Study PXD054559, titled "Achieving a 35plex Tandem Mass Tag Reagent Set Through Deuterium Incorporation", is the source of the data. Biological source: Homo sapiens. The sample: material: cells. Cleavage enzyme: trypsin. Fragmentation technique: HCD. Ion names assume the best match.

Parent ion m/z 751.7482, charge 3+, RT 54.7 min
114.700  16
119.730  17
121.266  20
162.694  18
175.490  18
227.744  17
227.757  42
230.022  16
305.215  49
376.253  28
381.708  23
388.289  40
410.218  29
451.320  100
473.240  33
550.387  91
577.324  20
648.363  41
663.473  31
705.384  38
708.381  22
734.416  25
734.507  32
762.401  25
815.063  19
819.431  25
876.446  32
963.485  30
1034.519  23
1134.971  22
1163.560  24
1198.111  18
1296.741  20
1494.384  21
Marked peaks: y1 451.320 | y2 550.387 | y3 663.473 | y4 734.507 | b1 376.253 | b4 577.324 | b5 648.363 | b6 705.384 | b7 762.401 | b8 819.431 | b9 876.446 | b10 963.485 | b11 1034.519 | b12 1163.560 | a7 734.416 | tag ion 305.215
Potential peptides:
1) (+304.21)-AGSGAGGGGSAEQLDALVK(+304.21) - almost certain
Modifications: a TMTpro tag on the N-terminus and a TMTpro tag on K19; Error: -1.3 ppm; Matched intensity: 60%; Cleavages seen: 14 of 18; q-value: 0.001; From protein: Glutaredoxin-related protein 5, mitochondrial (GLRX5, Q86SX6); Location: 32-50; Taxon: Homo sapiens; Residues the ladder does not order: G2-G4, Q13-D15